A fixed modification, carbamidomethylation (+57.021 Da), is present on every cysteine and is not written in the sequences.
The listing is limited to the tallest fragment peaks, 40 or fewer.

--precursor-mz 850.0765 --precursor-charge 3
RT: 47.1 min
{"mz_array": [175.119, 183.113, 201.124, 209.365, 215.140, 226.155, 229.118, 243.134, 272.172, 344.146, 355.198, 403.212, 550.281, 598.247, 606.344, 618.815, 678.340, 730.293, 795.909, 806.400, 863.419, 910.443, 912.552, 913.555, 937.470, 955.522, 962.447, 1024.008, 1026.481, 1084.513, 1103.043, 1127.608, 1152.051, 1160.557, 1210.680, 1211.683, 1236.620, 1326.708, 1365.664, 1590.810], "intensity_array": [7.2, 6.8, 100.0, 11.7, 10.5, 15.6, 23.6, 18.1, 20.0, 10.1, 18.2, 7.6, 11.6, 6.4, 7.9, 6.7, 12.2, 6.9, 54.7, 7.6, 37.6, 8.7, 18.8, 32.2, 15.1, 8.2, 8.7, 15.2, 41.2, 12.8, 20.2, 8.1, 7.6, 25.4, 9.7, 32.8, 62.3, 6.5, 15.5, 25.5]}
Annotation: {"y1": 175.12, "y2": 272.17, "y3": 403.21, "y4": 550.28, "y5": 678.34, "y6": 806.40, "y7": 863.42, "y8": 1026.48, "y10": 1236.62, "y10++": 618.82, "y11": 1365.66, "y13": 1590.81, "y13++": 795.91, "y15++": 910.44, "y17++": 1024.01, "y19++": 1103.04, "y20++": 1160.56, "b2": 229.12, "b3": 344.15, "y20-NH3++": 1152.05, "b6-H2O": 598.25, "a2": 201.12, "PK internal": 226.16, "PKE internal": 355.20}
Rank 1: DLN(+0.98)GTNLNDPKEPIYGQQFMPR (confident, 99%)
Modifications: deamidation on N3 | Theoretical neutral mass: 2547.2064 Da | Precursor mass error: +0.5 ppm | Residues the ladder does not order: D1-L2, G4-T5, N6-L7, N8-D9, P10-K11, P13-I14

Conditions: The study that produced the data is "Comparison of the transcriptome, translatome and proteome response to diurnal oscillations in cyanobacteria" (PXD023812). Sample species: Synechocystis sp. PCC 6803 substr. GT-I. Sample conditions: strain: PCC 6803 substrain GT-I; material: cells; medium: BG-11; setting: turbidostat photobioreactor, artificial day-night light regime, 7% CO2. enzyme=trypsin. Setup: Q Exactive HF, HCD.